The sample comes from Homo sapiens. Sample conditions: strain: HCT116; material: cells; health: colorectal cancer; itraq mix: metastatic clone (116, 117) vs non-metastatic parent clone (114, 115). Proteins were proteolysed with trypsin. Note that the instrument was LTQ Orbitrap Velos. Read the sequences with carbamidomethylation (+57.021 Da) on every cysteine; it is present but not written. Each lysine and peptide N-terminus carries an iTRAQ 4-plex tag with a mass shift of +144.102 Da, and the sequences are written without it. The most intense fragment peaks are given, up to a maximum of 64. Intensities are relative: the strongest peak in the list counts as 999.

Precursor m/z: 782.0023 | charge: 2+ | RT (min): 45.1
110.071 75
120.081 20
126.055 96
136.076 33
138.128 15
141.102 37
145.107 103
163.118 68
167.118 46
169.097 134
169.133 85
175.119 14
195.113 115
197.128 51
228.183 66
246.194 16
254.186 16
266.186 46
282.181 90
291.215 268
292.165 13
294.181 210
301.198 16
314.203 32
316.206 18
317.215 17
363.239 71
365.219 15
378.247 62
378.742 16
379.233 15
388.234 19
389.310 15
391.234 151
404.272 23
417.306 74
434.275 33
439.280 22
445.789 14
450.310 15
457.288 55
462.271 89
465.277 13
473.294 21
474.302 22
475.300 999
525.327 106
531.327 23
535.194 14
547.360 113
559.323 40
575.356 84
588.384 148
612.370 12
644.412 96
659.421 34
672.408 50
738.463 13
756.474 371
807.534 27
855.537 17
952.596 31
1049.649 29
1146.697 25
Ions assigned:
- y1 +K, 291.215
- y2 +S, 378.247
- y3 +P, 475.300
- y4 +L, 588.384
- y5 +A, 659.421
- y6 +P, 756.474
- y6^2, 378.742
- y7 +V, 855.537
- y8 +P, 952.596
- y9 +P, 1049.649
- y9^2, 525.327
- y10 +P, 1146.697
- b1 +K, 417.306
- b5, 807.534
- b5^2, 404.272
- y3-18, 457.288
- y6-18, 738.463
- a1, 389.310
- internal PA-28, 141.102
- internal PP-28, 167.118
- internal PA, 169.097
- internal PV-28, 169.133
- internal PP, 195.113
- internal PV, 197.128
- internal PAL, 282.181
- internal PPP, 292.165
- internal PPV, 294.181
- internal PVPA, 365.219
- internal PALP, 379.233
- internal PPPV, 391.234
- internal PPVPA, 462.271
- internal PPPVPA, 559.323
- internal PPVPAL, 575.356
- intact tag, 145.107
Putative IDs:
1. KPPPVPALPSK	high
PTMs: only the fixed ones
Molecular formula: C66[13C]9H127N16[15N]3O16
Theoretical neutral mass: 1561.9921 Da
Mass error: -1.3 ppm
Matched intensity: 77%
Backbone bonds with an ion: 10 of 10
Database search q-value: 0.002
Taxon: Homo sapiens
Precursor neutral mass: 1561.990 Da